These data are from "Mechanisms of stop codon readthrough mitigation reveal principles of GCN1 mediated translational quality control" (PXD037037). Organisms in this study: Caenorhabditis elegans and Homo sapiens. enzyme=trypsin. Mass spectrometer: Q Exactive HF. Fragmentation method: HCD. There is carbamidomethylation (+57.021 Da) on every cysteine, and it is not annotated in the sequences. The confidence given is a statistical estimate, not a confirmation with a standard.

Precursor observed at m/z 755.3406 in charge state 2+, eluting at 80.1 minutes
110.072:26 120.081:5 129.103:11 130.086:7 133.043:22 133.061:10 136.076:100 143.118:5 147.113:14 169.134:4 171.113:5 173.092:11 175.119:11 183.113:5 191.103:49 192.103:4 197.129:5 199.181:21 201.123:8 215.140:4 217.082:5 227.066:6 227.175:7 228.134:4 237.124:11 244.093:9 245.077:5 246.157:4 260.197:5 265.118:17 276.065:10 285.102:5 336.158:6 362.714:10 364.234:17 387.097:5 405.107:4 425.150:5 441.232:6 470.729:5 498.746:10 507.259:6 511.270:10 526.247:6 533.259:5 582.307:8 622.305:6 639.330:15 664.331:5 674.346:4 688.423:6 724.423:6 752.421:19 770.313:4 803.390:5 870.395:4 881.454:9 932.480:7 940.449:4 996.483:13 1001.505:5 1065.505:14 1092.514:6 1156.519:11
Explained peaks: {"y2": 191.10, "b2": 227.18, "b3": 364.23, "b4": 511.27, "b5": 582.31, "b6": 639.33, "b8": 881.45, "b8^2+": 441.23, "b9": 996.48, "b9^2+": 498.75, "b10": 1156.52, "y2-H2O": 173.09, "y3-H2O": 336.16, "b9-CH4SO": 932.48, "b10-CH4SO": 1092.51, "a2": 199.18, "int(GI-CO)": 143.12, "int(GI)": 171.11, "int(ED-CO)": 217.08, "int(ED-H2O)": 227.07, "int(YT-CO)": 237.12, "int(ED)": 245.08, "int(YT)": 265.12, "int(DC)": 276.07, "int(HM(+15.99))": 285.10, "int(EDC-H2O)": 387.10, "int(EDC)": 405.11, "int(CYT)": 425.15, "Imm-H": 110.07, "Imm-C(cam)": 133.04, "Imm-Y": 136.08}
Candidate peptides:
1. LLHM(+15.99)AGIEDCYTA (prob. 99%)
Modifications: oxidation on M4
Error: +1.8 ppm
Bond coverage: 9 of 12
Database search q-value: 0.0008
Species: Caenorhabditis elegans
Cleavage: one end was not made by the enzyme
Residues the ladder does not order: I7-E8, T12-A13